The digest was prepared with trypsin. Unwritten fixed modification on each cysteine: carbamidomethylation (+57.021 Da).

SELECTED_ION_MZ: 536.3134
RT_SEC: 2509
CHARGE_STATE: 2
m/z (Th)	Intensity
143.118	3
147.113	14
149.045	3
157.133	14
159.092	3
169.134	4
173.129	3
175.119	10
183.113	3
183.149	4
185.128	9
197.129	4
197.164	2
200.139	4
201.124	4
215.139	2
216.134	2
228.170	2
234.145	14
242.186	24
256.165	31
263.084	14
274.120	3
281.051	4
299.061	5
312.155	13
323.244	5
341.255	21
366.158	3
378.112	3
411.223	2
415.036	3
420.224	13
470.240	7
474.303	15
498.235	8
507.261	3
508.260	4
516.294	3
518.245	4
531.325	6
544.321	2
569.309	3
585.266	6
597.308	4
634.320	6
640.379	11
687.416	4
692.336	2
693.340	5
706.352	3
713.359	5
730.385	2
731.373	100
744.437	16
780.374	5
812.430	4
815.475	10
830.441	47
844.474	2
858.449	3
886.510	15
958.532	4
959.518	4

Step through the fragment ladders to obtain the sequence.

Since the precursor at m/z 536.3134 has charge 2+, its neutral mass is 1070.612 Da.

The y ladder begins at 19.018 (water plus a proton) and is read from the C-terminus:
y1 147.113: +128.095 = K
y2 234.145: +87.032 = S
y3 420.224: +186.079 = W
y5 634.320: +214.096 = possibly D + V
y6 731.373: +97.053 = P
y7 830.441: +99.068 = V
y8 958.532: +128.091 = K
Gap from the last y ion to MH+: 113.09 = L/I

b ladder, starting at 1.007 for a proton, read from the N-terminus:
b2 242.186: +241.179 = possibly K + L/I
b3 341.255: +99.069 = V

Sequence with mass gaps: LKVP<gap 214.096>WSK. Mass does not tell L from I, so L stands for either.

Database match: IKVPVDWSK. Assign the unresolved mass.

Gap 214.096 -> VD (214.095)
Whole peptide: calculated 1070.612 Da, measured 1070.612.

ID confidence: 0.99
Peak assignments:
  147.113 y1
  159.092 imm(W)
  169.134 internal VP-28
  197.129 internal VP
  216.134 y2-18
  228.170 internal KV
  234.145 y2
  242.186 b2
  274.120 internal WS
  312.155 internal PVD
  323.244 b3-18
  341.255 b3
  411.223 internal VPVD
  420.224 y3
  498.235 internal PVDW
  585.266 internal PVDWS
  634.320 y5
  713.359 y6-18
  731.373 y6
  812.430 y7-18
  830.441 y7
  958.532 y8